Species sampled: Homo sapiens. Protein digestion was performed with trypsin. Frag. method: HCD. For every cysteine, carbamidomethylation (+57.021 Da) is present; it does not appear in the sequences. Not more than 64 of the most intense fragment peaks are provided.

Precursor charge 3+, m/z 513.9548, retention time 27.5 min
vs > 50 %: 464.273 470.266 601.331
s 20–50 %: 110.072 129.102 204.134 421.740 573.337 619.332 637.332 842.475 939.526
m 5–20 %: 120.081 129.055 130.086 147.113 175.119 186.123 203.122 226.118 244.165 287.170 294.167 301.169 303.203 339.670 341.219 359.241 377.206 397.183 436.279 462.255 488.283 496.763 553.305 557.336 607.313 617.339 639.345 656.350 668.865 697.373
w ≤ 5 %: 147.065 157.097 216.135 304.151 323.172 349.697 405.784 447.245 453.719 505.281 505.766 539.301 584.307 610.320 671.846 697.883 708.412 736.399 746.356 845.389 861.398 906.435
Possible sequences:
- RLGHHPPQSLNVGK - firm
Error: -0.3 ppm
Backbone bonds with an ion: 8 of 13
Protein match: F-box only protein 42 (FBXO42, Q6P3S6)
Location: 620-633
Protein's organism: Homo sapiens
Observed mass: 1538.843 Da
Order not shown by the fragments: R1-H4, P7-Q8, L10-N11
Peaks accounted for:
470.266: y9++
601.331: b5
464.273: b4
129.102: y1-H2O
619.332: b11++
573.337: a5
110.072: H immonium
842.475: y8
421.740: y8++
939.526: y9
204.134: y2
637.332: internal-PPQSLN
301.169: b5++
147.113: y1
130.086: y1-NH3
186.123: y2-H2O
496.763: b9-H2O++
436.279: a4
303.203: y3
639.345: internal-PQSLNV
553.305: b10-H2O++
668.865: b12++
697.373: b13++
462.255: b8++
226.118: internal-PQ
349.697: b6++
157.097: internal-VG
584.307: b5-NH3
610.320: b11-H2O++
447.245: b4-NH3
505.766: b9++
323.172: internal-PPQ